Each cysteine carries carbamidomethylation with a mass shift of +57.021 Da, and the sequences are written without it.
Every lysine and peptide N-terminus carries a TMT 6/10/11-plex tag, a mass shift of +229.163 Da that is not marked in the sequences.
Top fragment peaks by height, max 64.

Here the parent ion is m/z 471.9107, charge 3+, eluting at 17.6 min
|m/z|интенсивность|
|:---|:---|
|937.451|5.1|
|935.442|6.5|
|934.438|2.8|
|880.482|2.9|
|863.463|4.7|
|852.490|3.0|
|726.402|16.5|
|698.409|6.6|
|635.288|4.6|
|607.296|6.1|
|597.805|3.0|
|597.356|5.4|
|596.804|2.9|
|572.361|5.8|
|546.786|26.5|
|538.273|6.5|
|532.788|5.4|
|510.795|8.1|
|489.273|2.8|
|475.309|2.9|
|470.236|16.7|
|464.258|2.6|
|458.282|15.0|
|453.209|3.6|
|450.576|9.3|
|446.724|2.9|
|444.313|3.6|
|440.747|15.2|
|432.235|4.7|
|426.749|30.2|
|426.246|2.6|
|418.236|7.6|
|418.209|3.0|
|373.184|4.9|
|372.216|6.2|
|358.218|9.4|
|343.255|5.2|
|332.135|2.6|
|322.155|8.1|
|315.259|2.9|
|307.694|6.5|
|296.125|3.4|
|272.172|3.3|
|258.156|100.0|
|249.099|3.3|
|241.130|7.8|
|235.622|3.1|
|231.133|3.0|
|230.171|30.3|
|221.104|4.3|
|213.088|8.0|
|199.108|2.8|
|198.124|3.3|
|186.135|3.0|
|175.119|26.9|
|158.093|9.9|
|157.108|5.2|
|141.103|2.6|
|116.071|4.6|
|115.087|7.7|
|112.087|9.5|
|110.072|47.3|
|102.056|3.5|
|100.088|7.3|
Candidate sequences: {"IDREHPDM[+15.9949]R": 0.99}
Mods: oxidation on M8; Chemical formula: C55[13C]4H97N18[15N]O19S; Calculated monoisotopic mass: 1412.7033 Da; Error: +4.9 ppm; Share of listed intensity explained: 68%; Source protein: Secernin-3 (Scrn3, Q3TMH2); Protein's organism: Mus musculus; Precursor neutral mass: 1412.710 Da
Peak labels: y2-CH4SO = 258.156, imm H = 110.072, tag ion = 230.171, y1 = 175.119, b7 2+ = 546.786, y4-CH4SO = 470.236, b4-NH3 = 726.402, b5 2+ = 440.747, b2 = 458.282, y1-NH3 = 158.093, imm R-NH3 = 112.087, prec-CH4SO 3+ = 450.576, y2 = 322.155, b7-NH3 2+ = 538.273, b3 2+ = 307.694, b4 2+ = 372.216, y5-CH4SO = 607.296, b3-NH3 = 597.356, b1 = 343.255, y1-H2O = 157.108, y3-CH4SO = 373.184, b5-NH3 = 863.463, b5-NH3 2+ = 432.235, imm E = 102.056, a5 = 852.490, b5 = 880.482, a1 = 315.259, b6 2+ = 489.273

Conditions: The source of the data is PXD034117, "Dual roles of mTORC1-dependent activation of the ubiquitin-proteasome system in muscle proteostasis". The sample was sourced from Mus musculus. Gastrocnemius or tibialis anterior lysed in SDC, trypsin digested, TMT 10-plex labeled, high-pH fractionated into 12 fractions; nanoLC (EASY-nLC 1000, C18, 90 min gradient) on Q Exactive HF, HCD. Recorded for this sample: material: skeletal muscle. Protease: trypsin. MS/MS acquired on Q Exactive HF.